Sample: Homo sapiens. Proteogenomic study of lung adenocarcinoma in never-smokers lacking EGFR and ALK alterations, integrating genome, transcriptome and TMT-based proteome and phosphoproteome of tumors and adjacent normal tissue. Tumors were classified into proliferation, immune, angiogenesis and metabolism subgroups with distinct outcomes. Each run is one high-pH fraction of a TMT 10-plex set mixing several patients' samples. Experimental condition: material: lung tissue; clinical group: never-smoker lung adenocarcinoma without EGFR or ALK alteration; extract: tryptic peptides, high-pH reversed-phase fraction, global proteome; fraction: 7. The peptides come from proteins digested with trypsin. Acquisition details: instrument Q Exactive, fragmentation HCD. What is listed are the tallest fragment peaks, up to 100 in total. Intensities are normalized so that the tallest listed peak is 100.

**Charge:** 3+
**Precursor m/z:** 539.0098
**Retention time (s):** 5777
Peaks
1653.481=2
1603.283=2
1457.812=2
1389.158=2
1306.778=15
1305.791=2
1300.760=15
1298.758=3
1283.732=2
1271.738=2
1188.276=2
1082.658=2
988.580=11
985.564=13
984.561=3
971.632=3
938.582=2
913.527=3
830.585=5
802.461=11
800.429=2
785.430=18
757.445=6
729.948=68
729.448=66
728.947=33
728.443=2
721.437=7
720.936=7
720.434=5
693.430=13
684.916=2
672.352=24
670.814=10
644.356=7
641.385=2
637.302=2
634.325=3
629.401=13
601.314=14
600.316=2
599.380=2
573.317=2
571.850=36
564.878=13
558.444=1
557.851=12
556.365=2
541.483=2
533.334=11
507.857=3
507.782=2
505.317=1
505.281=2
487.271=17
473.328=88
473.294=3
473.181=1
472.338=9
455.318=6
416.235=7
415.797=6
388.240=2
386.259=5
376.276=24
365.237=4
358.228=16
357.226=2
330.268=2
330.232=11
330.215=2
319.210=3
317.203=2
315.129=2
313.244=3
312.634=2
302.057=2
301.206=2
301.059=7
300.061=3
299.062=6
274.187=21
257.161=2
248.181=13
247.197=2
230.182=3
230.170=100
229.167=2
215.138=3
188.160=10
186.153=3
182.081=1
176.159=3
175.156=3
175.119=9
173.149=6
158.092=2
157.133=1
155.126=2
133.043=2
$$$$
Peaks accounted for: [(376.276, "y1"), (473.328, "y2"), (830.585, "y3"), (415.797, "y3 2+"), (472.338, "y4 2+"), (507.857, "y5 2+"), (564.878, "y6 2+"), (629.401, "y7 2+"), (358.228, "b1"), (487.271, "b2"), (601.314, "b3"), (672.352, "b4"), (785.430, "b5"), (571.850, "b6 2+"), (455.318, "y2-H2O"), (556.365, "y6-NH3 2+"), (330.232, "a1"), (573.317, "a3"), (644.356, "a4"), (757.445, "a5"), (533.334, "precursor-NH3 3+"), (315.129, "int ENA"), (230.170, "intact tag")]
Putative IDs: {"[+229.1629]-QENALK[+229.1629]PK[+229.1629]": 0.99}
PTMs: a TMT 6/10/11-plex tag on the N-terminus, a TMT 6/10/11-plex tag on K6 and a TMT 6/10/11-plex tag on K8
Monoisotopic mass: 1614.0073 Da
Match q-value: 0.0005
Protein match: Large ribosomal subunit protein mL52 (MRPL52, Q86TS9)
Organism: Homo sapiens
Neutral mass: 1614.008 Da